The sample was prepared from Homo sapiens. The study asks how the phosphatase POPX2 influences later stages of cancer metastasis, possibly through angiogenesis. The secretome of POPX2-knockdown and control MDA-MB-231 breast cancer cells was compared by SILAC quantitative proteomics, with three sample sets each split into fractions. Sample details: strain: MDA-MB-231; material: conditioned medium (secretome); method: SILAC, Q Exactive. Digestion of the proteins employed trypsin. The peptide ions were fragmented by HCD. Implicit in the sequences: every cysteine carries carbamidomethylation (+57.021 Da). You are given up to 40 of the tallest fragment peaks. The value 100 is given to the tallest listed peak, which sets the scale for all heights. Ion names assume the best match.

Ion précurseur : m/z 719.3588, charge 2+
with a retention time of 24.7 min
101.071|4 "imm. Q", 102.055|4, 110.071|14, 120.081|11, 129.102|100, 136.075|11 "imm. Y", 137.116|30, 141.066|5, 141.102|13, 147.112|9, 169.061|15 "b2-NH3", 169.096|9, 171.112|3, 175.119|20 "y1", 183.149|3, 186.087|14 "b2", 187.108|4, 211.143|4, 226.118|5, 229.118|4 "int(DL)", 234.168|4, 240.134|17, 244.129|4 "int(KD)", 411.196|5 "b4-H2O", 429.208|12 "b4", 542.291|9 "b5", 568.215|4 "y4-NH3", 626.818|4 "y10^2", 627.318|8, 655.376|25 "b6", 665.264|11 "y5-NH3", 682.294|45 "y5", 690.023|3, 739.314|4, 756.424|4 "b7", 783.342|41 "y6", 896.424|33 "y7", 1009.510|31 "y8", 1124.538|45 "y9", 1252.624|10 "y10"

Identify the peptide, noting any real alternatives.
- GQKDLLTPCYSR (0.99)